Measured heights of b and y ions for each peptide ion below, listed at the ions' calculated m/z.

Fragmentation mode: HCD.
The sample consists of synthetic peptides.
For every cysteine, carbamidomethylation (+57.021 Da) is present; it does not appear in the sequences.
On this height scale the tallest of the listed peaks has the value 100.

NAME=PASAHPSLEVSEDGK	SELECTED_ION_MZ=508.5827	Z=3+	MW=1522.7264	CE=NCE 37
m/z	intensité	attribution
147.113	81.8	y1
169.097	52.4	b2
204.134	100.0	y2
256.129	33.7	b3
319.161	43.4	y3
324.659	16.3	b7++
327.166	27.0	b4
381.201	11.2	b8++
445.722	27.5	b9++
448.204	16.9	y4
464.225	52.7	b5
530.761	9.9	y10++
535.236	77.0	y5
634.304	43.2	y6
678.326	10.4	y13++
763.347	34.6	y7
876.431	35.5	y8
890.437	17.8	b9
963.463	26.5	y9
1060.516	45.2	y10
$$$$

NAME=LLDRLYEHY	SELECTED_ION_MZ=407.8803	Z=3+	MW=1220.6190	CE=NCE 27
m/z	intensité	attribution
182.081	4.7	y1
227.175	2.9	b2
249.655	0.3	b4++
319.140	9.1	y2
440.719	9.1	y6++
448.183	1.9	y3
498.233	52.8	y7++
520.780	0.5	b8++
554.775	100.0	y8++
611.246	1.4	y4
611.388	0.2	b5
724.330	1.0	y5
774.451	0.1	b6
903.493	1.5	b7
995.458	0.3	y7
$$$$

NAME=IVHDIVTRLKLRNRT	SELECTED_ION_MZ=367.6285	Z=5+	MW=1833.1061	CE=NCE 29
m/z	intensité	attribution
120.066	0.6	y1
175.613	0.5	b3++
233.126	1.1	b4++
276.167	0.5	y2
330.201	0.5	y5++
350.219	2.2	b3
352.896	3.1	y8+++
386.579	6.8	y9+++
390.210	1.1	y3
394.248	1.3	y6++
419.602	17.7	y10+++
450.791	2.7	y7++
457.297	27.4	y11+++
465.246	4.3	b4
495.639	100.0	y12+++
520.323	3.7	b13+++
541.325	46.8	y13+++
628.899	0.9	y10++
685.441	1.0	y11++
742.955	1.5	y12++
$$$$

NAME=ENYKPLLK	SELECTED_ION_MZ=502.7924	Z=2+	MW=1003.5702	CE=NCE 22
m/z	intensité	attribution
147.113	64.6	y1
244.093	31.9	b2
260.197	19.9	y2
381.250	7.0	y6++
407.156	7.0	b3
438.271	100.0	y7++
470.334	79.4	y4
598.429	29.6	y5
745.388	11.2	b6
761.492	43.1	y6
858.472	35.7	b7
$$$$

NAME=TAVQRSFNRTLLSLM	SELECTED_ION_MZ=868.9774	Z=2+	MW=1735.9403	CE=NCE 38
m/z	intensité	attribution
150.058	33.6	y1
173.092	100.0	b2
263.142	27.9	y2
272.160	19.9	b3
530.786	38.3	b9++
556.320	26.5	b5
581.310	16.2	b10++
694.394	29.2	b12++
737.910	38.5	b13++
794.452	24.0	b14++
904.464	15.5	b8
1094.603	23.8	y9
1181.635	48.9	y10
$$$$